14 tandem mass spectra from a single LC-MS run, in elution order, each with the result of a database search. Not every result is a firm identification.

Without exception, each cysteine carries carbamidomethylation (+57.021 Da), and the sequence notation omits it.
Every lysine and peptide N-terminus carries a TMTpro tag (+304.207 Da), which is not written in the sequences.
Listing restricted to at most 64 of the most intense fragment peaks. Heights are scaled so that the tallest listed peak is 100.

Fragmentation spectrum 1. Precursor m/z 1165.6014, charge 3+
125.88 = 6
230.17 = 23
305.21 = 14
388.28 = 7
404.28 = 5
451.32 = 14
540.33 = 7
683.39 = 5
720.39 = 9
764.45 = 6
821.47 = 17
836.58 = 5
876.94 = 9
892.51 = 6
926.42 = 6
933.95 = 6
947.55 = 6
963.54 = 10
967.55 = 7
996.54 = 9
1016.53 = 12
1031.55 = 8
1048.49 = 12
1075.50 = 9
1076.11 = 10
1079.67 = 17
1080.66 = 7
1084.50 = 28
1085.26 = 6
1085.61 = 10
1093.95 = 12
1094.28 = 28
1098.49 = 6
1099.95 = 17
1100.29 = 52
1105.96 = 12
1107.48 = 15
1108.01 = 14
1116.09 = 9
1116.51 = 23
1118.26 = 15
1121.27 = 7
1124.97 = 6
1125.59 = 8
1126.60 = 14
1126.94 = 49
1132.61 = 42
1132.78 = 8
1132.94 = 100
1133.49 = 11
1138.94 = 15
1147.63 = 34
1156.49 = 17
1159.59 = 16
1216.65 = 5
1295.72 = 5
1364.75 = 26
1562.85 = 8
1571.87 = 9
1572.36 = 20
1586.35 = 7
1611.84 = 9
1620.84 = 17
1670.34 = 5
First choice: VKQDSES[+79.9663]PKSTS[+79.9663]PSAAGGQQK selected as M+1, 0.90
Share of listed intensity explained: 40%
Order taken from the database: Q3-D4, S5-E6, P8-K9, S10-S12, P13-S14, G18-Q20
Annotated peaks:
305.21	cleaved tag
404.28	b1+
451.32	y1+
540.33	b4++
764.45	y4+
821.47	y5+
836.58	b2+
892.51	y6+
947.55	b9-H3PO4++
963.54	y7+
967.55	y14-H3PO4++
996.54	b9++
1016.53	y14++
1031.55	b10-NH3++
1079.67	b4+
1132.61	prec-H3PO4+++
1132.94	prec-H3PO4+++ isotope
1147.63	y9+
1159.59	prec-NH3+++
1216.65	y10-H3PO4+
1295.72	b6+
1364.75	b7-H3PO4+

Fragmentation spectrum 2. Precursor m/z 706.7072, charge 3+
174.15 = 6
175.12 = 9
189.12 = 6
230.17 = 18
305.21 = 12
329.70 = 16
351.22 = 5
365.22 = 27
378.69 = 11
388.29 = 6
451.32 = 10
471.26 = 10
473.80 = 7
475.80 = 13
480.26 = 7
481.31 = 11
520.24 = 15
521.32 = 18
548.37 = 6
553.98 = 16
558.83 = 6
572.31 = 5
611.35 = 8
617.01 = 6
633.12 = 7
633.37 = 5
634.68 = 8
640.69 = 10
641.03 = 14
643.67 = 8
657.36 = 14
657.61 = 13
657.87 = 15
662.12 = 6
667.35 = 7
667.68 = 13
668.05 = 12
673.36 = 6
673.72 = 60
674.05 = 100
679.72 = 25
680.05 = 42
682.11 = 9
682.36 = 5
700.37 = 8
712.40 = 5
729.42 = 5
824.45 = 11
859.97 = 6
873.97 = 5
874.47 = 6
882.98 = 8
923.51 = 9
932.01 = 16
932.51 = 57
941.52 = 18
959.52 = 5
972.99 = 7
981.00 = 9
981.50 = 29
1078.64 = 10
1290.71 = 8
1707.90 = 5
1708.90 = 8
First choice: QRS[+79.9663]APDLKESGAAV selected as M+1, 0.60
Annotated peaks:
189.12	y2+
305.21	cleaved tag
329.70	b3-H3PO4++
365.22	b4-H3PO4++
378.69	b3++
471.26	b6-H3PO4++
520.24	b6++
673.72	prec-H3PO4+++
674.05	prec-H3PO4+++ isotope
700.37	prec-H2O+++
729.42	b4-H3PO4+
1078.64	y8+
1290.71	y10+

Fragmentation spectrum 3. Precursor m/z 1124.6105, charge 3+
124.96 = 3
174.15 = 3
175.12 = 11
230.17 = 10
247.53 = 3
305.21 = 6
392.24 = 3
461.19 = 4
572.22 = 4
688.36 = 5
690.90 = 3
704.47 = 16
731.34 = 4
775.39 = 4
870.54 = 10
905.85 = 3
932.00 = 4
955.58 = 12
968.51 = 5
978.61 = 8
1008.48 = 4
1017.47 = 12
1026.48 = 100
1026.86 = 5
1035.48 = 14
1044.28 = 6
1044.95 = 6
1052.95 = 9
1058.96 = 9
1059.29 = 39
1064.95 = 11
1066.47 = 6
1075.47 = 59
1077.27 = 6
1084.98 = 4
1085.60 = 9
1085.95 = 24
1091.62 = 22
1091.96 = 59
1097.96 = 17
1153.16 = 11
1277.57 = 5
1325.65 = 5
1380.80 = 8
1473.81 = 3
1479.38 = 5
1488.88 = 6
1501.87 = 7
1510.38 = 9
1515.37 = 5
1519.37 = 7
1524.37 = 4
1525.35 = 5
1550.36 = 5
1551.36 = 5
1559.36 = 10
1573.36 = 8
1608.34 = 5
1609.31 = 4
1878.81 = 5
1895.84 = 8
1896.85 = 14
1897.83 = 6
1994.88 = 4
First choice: SGPKPFSAPKPQTS[+79.9663]PS[+79.9663]PKR selected as M+1, 0.80
Annotated peaks:
175.12	y1+
305.21	cleaved tag
392.24	b1+
690.90	b8++
704.47	y3+
731.34	y9++
870.54	y5-H3PO4+
955.58	b10++
968.51	y5+
978.61	b4+
1091.62	prec-H3PO4+++
1091.96	prec-H3PO4+++ isotope
1153.16	b14-H3PO4++
1380.80	b8+

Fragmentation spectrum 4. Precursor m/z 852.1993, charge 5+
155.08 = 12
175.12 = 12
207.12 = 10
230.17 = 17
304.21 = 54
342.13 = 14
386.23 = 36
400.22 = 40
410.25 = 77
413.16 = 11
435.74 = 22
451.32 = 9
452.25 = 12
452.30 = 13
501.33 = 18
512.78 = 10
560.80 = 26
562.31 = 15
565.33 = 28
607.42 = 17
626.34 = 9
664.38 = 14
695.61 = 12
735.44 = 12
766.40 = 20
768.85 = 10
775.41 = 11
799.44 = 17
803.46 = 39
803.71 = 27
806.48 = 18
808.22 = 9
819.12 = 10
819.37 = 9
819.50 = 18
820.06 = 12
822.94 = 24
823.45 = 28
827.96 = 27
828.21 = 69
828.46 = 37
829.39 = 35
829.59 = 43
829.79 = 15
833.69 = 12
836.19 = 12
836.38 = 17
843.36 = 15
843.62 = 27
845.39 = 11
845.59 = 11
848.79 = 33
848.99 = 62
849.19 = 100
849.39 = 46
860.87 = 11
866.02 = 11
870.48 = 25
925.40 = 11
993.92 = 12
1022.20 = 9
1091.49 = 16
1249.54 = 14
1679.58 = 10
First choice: M[+15.9949]LPHAPGVQMQAIPEDAIPEESGDEDEDDPDKR selected as M+1, 0.65 / M[+15.9949]LPHAPGVQMQ[+0.9840]AIPEDAIPEESGDEDEDDPDKR, 0.25
The extra dalton could be deamidation or an isotope peak.
Annotated peaks, assuming the first:
175.12	y1+
304.21	y2++
342.13	int. PED
400.22	b4++
410.25	y4++
413.16	int. PEDA
435.74	b5++
452.25	b1+
501.33	b2-CH4SO+
512.78	b7++
562.31	b8++
565.33	b2+
607.42	y2+
626.34	b9++
735.44	b4-CH4SO+
799.44	b4+
806.48	b5-CH4SO+
819.50	y4+
870.48	b5+

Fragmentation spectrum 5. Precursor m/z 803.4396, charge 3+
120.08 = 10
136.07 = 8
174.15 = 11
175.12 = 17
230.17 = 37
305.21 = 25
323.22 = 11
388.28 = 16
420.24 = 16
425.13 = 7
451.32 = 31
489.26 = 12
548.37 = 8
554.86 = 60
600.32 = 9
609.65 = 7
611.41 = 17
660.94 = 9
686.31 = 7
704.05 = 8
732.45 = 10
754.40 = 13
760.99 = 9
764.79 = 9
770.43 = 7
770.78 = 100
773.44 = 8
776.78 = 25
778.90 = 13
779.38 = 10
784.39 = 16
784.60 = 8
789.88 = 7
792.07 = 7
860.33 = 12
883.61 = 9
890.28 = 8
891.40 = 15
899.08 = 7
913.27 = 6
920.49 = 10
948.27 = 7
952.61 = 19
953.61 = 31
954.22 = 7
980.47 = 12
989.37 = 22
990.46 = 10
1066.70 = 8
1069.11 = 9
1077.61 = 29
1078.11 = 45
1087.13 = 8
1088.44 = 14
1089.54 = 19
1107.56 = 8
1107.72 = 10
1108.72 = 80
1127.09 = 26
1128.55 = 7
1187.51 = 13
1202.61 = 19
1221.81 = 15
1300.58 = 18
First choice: DS[+79.9663]SGEEVVIPQKK, 0.80 / DSS[+79.9663]GEEVVIPQKK, 0.20
Same sequence; the site is what is uncertain.
Annotated peaks, assuming the first:
305.21	cleaved tag
420.24	b1+
451.32	y1+
489.26	b2-H3PO4+
554.86	y4++
611.41	y5++
660.94	y6++
770.78	prec-H3PO4+++
860.33	b5+
883.61	y2+
891.40	b6-H3PO4+
989.37	b6+
990.46	b7-H3PO4+
1088.44	b7+
1089.54	b8-H3PO4+
1108.72	y4+
1187.51	b8+
1202.61	b9-H3PO4+
1221.81	y5+
1300.58	b9+

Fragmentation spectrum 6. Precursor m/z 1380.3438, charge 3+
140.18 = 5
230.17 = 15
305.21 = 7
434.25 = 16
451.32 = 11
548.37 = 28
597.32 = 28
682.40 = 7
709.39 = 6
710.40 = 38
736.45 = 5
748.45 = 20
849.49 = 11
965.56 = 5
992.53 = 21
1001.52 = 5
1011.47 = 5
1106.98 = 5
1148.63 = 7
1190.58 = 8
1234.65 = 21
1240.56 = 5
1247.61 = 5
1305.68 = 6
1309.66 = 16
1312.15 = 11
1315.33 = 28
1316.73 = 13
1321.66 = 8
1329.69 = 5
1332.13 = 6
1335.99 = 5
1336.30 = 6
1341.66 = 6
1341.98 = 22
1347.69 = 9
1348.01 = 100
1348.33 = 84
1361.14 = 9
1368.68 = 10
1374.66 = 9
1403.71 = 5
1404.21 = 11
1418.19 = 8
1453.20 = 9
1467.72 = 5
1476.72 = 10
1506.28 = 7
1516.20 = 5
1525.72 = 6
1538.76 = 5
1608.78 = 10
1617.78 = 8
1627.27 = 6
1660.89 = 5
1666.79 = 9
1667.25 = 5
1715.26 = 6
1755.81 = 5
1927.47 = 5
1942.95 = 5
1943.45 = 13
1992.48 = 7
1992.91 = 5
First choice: EREN[+0.9840]S[+79.9663]ESKEEDVEIDIELAPGDQTSTPK, 0.55 / ERENS[+79.9663]ESKEEDVEIDIELAPGDQTSTPK selected as M+1, 0.20 / ERENSES[+79.9663]KEEDVEIDIELAPGDQTSTPK selected as M+1, 0.15
Annotated peaks, assuming the first:
305.21	cleaved tag
434.25	b1+
451.32	y1+
548.37	y2+
736.45	y4+
965.56	y6+
1234.65	y9+
1247.61	b16-H3PO4++
1305.68	y10+
1312.15	b17-H3PO4++
1347.69	prec-H3PO4+++
1361.14	b17++
1368.68	b18-H3PO4++
1374.66	prec-NH3+++
1404.21	b19-H3PO4++
1453.20	b19++
1538.76	b22-H3PO4++
1660.89	y13+

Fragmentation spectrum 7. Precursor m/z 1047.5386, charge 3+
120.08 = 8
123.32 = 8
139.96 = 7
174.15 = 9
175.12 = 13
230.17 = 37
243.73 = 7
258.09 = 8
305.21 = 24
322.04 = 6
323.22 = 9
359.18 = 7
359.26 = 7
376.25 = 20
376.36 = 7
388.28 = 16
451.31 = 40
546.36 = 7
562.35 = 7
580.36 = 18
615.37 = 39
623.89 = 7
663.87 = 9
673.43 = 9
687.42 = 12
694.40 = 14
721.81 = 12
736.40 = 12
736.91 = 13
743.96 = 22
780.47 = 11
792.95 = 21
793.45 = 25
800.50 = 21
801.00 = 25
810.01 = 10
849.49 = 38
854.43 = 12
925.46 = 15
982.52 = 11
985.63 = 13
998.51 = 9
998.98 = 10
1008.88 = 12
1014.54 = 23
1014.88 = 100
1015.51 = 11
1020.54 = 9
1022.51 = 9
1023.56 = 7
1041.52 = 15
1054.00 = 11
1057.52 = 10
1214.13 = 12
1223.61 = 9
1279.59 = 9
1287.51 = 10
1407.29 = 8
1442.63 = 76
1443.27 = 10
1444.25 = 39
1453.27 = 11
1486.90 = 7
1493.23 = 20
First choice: ALGS[+79.9663]PTKQLLPCEMACNEK selected as M+1, 0.98
Share of listed intensity explained: 64%
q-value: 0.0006
Order taken from the database: L2-G3, P5-Q8, P11-M14
Annotated peaks:
258.09	int. PC
305.21	cleaved tag
376.25	b1+
451.31	y1+
546.36	b3+
562.35	y2-H2O+
580.36	y2+
615.37	b4-H3PO4+
663.87	b7-NH3++
687.42	b8-H3PO4++
694.40	y3+
721.81	y9++
736.40	b8++
736.91	b8++ isotope
743.96	b9-H3PO4++
792.95	b9++
793.45	b9++ isotope
800.50	b10-H3PO4++
801.00	b10-H3PO4++ isotope
849.49	b10++
854.43	y4+
925.46	y5+
985.63	int. PTKQLL
1014.54	prec-H3PO4+++
1014.88	prec-H3PO4+++ isotope
1041.52	prec-NH3+++
1214.13	y15++
1223.61	b16++
1442.63	y9+
1486.90	b9-H3PO4+

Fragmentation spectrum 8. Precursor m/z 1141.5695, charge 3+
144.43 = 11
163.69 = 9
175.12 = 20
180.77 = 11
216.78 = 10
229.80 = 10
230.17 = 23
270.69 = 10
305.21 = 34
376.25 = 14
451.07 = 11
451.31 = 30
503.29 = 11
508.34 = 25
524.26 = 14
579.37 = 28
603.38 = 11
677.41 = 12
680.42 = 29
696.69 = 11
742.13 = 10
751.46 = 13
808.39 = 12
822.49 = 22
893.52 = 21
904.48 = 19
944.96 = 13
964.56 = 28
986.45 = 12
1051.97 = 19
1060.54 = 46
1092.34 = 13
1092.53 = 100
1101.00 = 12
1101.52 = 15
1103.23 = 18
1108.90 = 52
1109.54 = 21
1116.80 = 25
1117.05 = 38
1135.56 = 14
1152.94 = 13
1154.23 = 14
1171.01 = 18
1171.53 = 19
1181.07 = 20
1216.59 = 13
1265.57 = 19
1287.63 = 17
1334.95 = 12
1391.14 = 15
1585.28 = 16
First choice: AISVRGDSEEAS[+79.9663]GAEEEVGTVAAAATAGK selected as M+1, 0.40 / AISVRGDSEEASGAEEEVGT[+79.9663]VAAAATAGK selected as M+1, 0.20 / AISVRGDS[+79.9663]EEASGAEEEVGTVAAAATAGK selected as M+1, 0.15 / AIS[+79.9663]VRGDSEEASGAEEEVGTVAAAATAGK selected as M+1, 0.10
Same sequence; the site is what is uncertain.
Annotated peaks, assuming the first:
305.21	cleaved tag
376.25	b1+
451.31	y1+
508.34	y2+
579.37	y3+
680.42	y4+
751.46	y5+
822.49	y6+
893.52	y7+
964.56	y8+
1171.01	b20-H2O++

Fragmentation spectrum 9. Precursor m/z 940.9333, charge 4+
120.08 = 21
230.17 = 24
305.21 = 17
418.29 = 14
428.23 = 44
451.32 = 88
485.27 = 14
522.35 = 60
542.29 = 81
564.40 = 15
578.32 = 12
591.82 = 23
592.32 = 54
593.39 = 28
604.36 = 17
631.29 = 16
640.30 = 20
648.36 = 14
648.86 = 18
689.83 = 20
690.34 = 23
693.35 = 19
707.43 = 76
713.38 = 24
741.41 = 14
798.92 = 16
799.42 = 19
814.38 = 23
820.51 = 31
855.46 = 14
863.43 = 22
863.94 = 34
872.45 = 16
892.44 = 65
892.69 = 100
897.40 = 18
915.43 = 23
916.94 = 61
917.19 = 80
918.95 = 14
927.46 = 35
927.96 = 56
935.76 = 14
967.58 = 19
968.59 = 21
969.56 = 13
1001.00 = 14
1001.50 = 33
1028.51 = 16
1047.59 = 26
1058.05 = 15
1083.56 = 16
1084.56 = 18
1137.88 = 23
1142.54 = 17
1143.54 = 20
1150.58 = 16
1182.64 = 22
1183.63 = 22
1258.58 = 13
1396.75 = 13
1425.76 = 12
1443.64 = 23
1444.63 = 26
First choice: unidentified

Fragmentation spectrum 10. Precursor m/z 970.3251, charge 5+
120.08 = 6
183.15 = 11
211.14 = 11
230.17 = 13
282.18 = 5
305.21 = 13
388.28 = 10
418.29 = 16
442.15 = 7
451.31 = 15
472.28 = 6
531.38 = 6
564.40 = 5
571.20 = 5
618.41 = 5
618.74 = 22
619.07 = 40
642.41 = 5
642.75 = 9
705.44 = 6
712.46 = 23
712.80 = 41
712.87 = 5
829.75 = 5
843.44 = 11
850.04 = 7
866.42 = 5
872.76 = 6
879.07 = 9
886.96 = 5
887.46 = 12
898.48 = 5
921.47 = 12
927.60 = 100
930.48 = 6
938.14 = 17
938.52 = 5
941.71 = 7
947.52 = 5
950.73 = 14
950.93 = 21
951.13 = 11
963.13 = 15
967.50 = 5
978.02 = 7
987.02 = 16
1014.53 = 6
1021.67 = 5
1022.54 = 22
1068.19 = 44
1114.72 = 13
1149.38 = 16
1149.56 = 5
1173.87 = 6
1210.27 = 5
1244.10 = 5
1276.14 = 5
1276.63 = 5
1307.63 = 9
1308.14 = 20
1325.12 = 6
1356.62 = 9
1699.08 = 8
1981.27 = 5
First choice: ILSSM[+15.9949]GNDDKSSIAGS[+79.9663]EDAEPLAPPIKPIKPVTR selected as M+1, 0.80 / ILSSM[+15.9949]GNDDKSS[+79.9663]IAGSEDAEPLAPPIKPIKPVTR selected as M+1, 0.05
Same sequence; the site is what is uncertain.
Annotated peaks, assuming the first:
183.15	int. PL-CO
211.14	int. PL
282.18	int. PLA
305.21	cleaved tag
418.29	b1+
472.28	y4+
531.38	b2+
618.41	b3+
618.74	y11+++
619.07	y11+++ isotope
642.41	y12+++
642.75	y12+++ isotope
705.44	b4+
712.46	y14+++
712.80	y14+++ isotope
843.44	b10++
879.07	y10++
886.96	b11++
887.46	b11++ isotope
921.47	b12-H2O++
927.60	y11++
930.48	b12++
963.13	y12++
978.02	b13-H2O++
987.02	b13++
1022.54	b14++
1068.19	y14++
1114.72	y7+
1307.63	b20-H3PO4++
1308.14	b20-H3PO4++ isotope
1356.62	b20++

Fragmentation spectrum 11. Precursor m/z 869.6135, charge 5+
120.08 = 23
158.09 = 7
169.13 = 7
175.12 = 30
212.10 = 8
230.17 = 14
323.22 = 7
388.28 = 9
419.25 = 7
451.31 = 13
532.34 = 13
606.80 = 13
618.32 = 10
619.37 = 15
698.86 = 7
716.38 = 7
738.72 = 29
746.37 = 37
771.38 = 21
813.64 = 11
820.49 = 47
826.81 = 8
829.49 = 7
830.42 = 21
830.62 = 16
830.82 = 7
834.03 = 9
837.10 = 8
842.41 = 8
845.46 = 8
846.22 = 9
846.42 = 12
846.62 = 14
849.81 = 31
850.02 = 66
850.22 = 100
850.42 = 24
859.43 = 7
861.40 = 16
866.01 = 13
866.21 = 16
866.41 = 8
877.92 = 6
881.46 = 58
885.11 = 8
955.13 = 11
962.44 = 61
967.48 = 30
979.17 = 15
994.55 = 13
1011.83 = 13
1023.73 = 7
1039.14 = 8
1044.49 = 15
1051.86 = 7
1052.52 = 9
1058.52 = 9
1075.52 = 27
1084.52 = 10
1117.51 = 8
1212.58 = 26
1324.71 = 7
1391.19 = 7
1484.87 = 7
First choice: NLSFDIPTGS[+79.9663]LRDSRAQS[+79.9663]PVSGPNVAHLTDGATLNDR selected as M+1, 0.30 / NLSFDIPTGSLRDS[+79.9663]RAQS[+79.9663]PVSGPNVAHLTDGATLNDR selected as M+1, 0.25 / NLSFDIPT[+79.9663]GSLRDSRAQS[+79.9663]PVSGPNVAHLTDGATLNDR selected as M+1, 0.15 / NLSFDIPTGS[+79.9663]LRDS[+79.9663]RAQSPVSGPNVAHLTDGATLNDR selected as M+1, 0.05
Same sequence; the site is what is uncertain.
Annotated peaks, assuming the first:
120.08	immonium F
158.09	y1-NH3+
175.12	y1+
212.10	int. PN
419.25	b1+
532.34	b2+
606.80	y11++
618.32	y5+
619.37	b3+
746.37	y7+
849.81	prec-H3PO4^5
850.02	prec-H3PO4^5 isotope
850.22	prec-H3PO4^5 2nd isotope
850.42	prec-H3PO4^5 3rd isotope
861.40	y8+
866.01	prec-NH3^5
866.21	prec-NH3^5 isotope
866.41	prec-NH3^5 2nd isotope
881.46	b5+
962.44	y9+
967.48	y19++
994.55	b6+
1044.49	b26+++
1075.52	y10+
1212.58	y11+

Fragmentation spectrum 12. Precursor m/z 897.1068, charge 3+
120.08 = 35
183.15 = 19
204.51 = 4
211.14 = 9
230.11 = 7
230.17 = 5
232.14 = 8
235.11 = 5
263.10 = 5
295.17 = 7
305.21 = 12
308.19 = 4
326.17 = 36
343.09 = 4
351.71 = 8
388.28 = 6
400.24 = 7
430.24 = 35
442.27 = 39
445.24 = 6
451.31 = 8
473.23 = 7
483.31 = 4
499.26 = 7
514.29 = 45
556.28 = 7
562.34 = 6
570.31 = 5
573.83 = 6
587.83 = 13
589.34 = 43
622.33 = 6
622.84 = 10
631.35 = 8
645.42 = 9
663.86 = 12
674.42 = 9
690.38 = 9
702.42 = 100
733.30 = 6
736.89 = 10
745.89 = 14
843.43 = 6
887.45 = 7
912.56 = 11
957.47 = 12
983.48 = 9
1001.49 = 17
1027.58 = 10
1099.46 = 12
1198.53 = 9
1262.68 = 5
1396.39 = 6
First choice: HFLPLDFSTQVNSSLTS[+79.9663]PTGR selected as M+1, 0.90 / HFLPLDFSTQVNSS[+79.9663]LTSPTGR selected as M+1, 0.05
Same sequence; the site is what is uncertain.
Share of listed intensity explained: 80%
Order taken from the database: T9-Q10, N12-S17, P18-T19, G20-R21
Annotated peaks, assuming the first:
120.08	immonium F
183.15	int. LP-CO
211.14	int. LP
230.11	int. TQ
232.14	y2+
235.11	int. FS
263.10	int. DF
295.17	b2++
305.21	cleaved tag
326.17	int. PLD
351.71	b3++
400.24	b4++
430.24	y4+
442.27	b1+
473.23	int. PLDF
499.26	y5-H3PO4+
514.29	b6++
587.83	b7++
589.34	b2+
622.33	b8-H2O++
622.84	b8-H2O++ isotope
631.35	b8++
674.42	a3+
702.42	b3+
736.89	b10-H2O++
745.89	b10++
887.45	y9-H3PO4+
912.56	b5+
1001.49	y10-H3PO4+
1027.58	b6+
1099.46	y10+
1198.53	y11+

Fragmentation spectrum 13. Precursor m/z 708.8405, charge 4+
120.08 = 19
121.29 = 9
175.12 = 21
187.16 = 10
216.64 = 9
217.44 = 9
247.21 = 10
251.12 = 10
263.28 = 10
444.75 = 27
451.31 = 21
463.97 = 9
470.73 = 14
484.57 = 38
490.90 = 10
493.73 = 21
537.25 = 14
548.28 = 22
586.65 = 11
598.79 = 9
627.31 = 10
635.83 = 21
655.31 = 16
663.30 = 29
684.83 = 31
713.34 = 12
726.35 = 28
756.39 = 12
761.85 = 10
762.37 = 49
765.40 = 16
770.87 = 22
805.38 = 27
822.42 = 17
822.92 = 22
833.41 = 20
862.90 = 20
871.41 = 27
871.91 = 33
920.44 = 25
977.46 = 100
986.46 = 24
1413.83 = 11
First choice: RRS[+79.9663]SDPLGDTASNLGSAVDELMR selected as M+1, 0.65 / RRSS[+79.9663]DPLGDTASNLGSAVDELMR selected as M+1, 0.30
Same sequence; the site is what is uncertain.
Annotated peaks, assuming the first:
175.12	y1+
444.75	b5-H3PO4++
493.73	b5++
548.28	y4+
627.31	b8++
635.83	b9-H3PO4++
663.30	y5+
684.83	b9++
726.35	b10-H2O++
761.85	b11-H2O++
762.37	y6+
765.40	b12-H3PO4++
770.87	b11++
805.38	b12-H2O++
822.42	b13-H3PO4++
822.92	b13-H3PO4++ isotope
833.41	y7+
871.41	b13++
871.91	b13++ isotope
920.44	y8+
977.46	y9+
986.46	b5+

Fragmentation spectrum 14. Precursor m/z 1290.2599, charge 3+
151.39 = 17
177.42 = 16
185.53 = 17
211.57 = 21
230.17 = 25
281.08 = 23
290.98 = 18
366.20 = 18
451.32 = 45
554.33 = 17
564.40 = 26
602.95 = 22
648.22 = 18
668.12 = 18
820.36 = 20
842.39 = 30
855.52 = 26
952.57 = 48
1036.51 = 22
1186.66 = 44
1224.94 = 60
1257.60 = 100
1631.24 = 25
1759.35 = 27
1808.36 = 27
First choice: SEDDS[+79.9663]AKFDSNEEDS[+79.9663]ASVFSPSFGLK selected as M+1, 0.15 / S[+79.9663]EDDSAKFDSNEEDS[+79.9663]ASVFSPSFGLK selected as M+1, 0.15 / SEDDS[+79.9663]AKFDSNEEDSAS[+79.9663]VFSPSFGLK selected as M+1, 0.10 / SEDDS[+79.9663]AKFDS[+79.9663]NEEDSASVFSPSFGLK selected as M+1, 0.10
Same sequence; the site is what is uncertain.
Annotated peaks, assuming the first:
451.32	y1+
564.40	y2+
820.36	b5-H3PO4+
842.39	b9++
855.52	y5+
952.57	y6+
1186.66	y8+

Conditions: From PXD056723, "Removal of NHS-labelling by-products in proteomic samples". The study's record names Homo sapiens and Bos taurus. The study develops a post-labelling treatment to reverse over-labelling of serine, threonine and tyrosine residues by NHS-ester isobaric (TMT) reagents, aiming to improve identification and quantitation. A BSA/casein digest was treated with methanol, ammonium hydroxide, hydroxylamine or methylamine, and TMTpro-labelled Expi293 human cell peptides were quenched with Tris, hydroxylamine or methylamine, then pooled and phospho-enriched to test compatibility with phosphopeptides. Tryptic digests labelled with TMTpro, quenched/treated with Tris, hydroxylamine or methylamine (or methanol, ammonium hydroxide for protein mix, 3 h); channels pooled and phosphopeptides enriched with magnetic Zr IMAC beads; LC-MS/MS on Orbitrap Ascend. Recorded for this sample: strain: Expi293; material: cell line tryptic peptides; treatment: pooled quench conditions; extract: phosphopeptide enriched (Zr IMAC); pooled channels: Tris, hydroxylamine, methylamine quench. The protease used was trypsin. Note that the data were acquired on Orbitrap Ascend with HCD fragmentation.